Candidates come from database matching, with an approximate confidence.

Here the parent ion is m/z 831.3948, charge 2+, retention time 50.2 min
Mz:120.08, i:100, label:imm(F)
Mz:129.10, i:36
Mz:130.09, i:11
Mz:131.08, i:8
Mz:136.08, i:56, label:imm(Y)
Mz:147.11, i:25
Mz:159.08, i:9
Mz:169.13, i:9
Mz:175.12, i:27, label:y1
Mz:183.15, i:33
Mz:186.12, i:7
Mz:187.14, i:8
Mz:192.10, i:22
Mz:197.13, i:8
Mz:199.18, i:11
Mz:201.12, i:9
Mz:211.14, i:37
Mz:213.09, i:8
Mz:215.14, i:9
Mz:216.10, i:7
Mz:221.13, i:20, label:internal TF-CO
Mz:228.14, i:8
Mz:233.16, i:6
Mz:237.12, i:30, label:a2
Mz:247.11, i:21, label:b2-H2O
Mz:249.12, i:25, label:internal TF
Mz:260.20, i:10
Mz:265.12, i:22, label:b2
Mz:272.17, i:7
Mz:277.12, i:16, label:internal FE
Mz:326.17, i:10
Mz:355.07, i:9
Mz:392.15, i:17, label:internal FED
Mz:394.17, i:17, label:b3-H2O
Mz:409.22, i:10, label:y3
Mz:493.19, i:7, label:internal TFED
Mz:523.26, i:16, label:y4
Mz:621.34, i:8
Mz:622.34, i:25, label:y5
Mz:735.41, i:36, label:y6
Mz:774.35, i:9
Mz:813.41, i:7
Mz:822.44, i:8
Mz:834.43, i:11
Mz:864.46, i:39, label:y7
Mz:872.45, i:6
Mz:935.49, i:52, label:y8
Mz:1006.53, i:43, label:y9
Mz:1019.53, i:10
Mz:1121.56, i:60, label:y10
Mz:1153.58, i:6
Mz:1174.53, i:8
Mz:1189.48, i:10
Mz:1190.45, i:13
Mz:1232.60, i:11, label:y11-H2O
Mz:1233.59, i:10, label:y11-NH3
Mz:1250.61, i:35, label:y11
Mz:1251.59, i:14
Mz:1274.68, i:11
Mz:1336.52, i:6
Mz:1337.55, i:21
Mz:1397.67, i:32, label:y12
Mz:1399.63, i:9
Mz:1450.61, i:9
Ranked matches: {"YTFEDAAEIVNYAR": "firm"}
Molecular formula: C75H108N18O25
Calculated mass: 1660.7733 Da
Cleavages seen: 11 of 13
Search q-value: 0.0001
Order not shown by the fragments: Y1-T2, Y12-A13

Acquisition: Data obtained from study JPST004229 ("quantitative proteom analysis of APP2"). Species: Arabidopsis thaliana. The protease here was trypsin. The mass spectrometer used was Orbitrap Exploris 480, with HCD as the fragmentation method.